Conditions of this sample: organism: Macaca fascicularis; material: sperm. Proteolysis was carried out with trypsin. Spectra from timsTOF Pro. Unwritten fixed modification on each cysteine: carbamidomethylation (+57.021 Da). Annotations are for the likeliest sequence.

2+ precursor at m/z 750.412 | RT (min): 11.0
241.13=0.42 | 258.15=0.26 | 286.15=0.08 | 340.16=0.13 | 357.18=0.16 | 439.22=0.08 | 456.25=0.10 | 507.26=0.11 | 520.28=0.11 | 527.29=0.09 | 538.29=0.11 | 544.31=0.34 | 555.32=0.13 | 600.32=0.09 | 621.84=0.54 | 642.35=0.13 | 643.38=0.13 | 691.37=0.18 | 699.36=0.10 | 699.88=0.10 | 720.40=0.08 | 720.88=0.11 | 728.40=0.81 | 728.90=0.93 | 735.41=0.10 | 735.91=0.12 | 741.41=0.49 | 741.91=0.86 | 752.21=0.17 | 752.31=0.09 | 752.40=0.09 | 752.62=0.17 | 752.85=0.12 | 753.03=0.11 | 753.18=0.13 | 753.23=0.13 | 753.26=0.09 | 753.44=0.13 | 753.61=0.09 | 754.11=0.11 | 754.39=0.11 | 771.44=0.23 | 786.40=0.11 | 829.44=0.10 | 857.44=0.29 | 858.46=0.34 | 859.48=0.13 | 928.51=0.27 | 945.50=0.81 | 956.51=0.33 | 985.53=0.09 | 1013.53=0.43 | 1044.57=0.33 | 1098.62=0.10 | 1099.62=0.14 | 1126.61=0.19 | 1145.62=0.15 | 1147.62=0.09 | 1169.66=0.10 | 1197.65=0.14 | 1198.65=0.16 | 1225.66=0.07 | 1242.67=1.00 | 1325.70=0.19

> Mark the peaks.
544.31 (y5), 643.38 (y6), 771.44 (y8), 858.46 (y9), 945.50 (y10), 1044.57 (y11), 1145.62 (y12), 1242.67 (y13), 621.84 (y13 2+), 699.88 (y14 2+), 258.15 (b2), 456.25 (b4), 555.32 (b5), 642.35 (b6), 786.40 (b8), 857.44 (b9), 956.51 (b10), 1013.53 (b11), 507.26 (b11 2+), 1126.61 (b12), 1197.65 (b13), 1325.70 (b14), 286.15 (y2-NH3), 357.18 (y3-NH3), 527.29 (y5-NH3), 1225.66 (y13-NH3), 691.37 (y14-NH3 2+), 241.13 (b2-NH3), 439.22 (b4-NH3), 538.29 (b5-NH3), 829.44 (a9), 928.51 (a10), 985.53 (a11), 1098.62 (a12), 1169.66 (a13), 741.41 (precursor-H2O 2+), 741.91 (precursor-NH3 2+), 1198.65 (b13 isotope)

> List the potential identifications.
#1 TRPTVSSGAVGLAQR (high, 99%)

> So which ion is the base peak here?
mz=1242.67; ion=y13; description=the last 13 residues (PTVSSGAVGLAQR), charge 1+